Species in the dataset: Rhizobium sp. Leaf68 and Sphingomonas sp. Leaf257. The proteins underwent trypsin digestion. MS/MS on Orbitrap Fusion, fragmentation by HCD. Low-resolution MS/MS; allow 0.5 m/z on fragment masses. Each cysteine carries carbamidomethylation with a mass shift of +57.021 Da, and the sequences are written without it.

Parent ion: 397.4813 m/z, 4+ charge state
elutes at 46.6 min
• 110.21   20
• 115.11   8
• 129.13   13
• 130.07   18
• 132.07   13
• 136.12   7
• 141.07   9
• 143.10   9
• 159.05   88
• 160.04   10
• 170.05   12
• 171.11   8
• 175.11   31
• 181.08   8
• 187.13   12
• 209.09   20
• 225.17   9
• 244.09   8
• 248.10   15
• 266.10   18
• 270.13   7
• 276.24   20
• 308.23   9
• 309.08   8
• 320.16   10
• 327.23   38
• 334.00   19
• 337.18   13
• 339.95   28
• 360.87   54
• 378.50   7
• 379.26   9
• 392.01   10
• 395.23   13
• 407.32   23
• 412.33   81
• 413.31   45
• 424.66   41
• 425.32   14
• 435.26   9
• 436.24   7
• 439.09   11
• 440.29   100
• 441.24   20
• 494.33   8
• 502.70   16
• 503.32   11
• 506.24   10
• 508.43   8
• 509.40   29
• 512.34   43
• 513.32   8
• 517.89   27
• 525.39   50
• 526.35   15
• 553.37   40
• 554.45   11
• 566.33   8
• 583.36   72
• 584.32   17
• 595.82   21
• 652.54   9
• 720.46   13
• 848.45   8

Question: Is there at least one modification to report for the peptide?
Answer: No reportable modification.

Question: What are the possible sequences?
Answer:
1. RLGLLWGAHAVHTR | 99%

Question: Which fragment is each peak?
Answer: 110.21: immonium H, 129.13: a1, 159.05: immonium W, 175.11: y1, 270.13: b2, 276.24: y2, 327.23: b3, 360.87: y6++, 395.23: y3-H2O, 412.33: a4, 424.66: y8++, 440.29: b4, 441.24: b4 M+1, 512.34: y4, 513.32: y4 M+1, 517.89: y9++, 525.39: a5, 553.37: b5, 554.45: b5 M+1, 566.33: y5-NH3, 583.36: y5, 584.32: y5 M+1, 720.46: y6, 848.45: y8

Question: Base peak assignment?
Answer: m/z 440.29: b4, the first 4 residues (RLGL), charge 1+.

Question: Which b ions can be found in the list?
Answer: b2, b3, b4 and b5.

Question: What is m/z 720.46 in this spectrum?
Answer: Assignment for m/z 720.46: y6, i.e. the last 6 residues (HAVHTR), charge 1+.

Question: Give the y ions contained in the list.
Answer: y1, y2, y4, y5, y6, y8 and y9.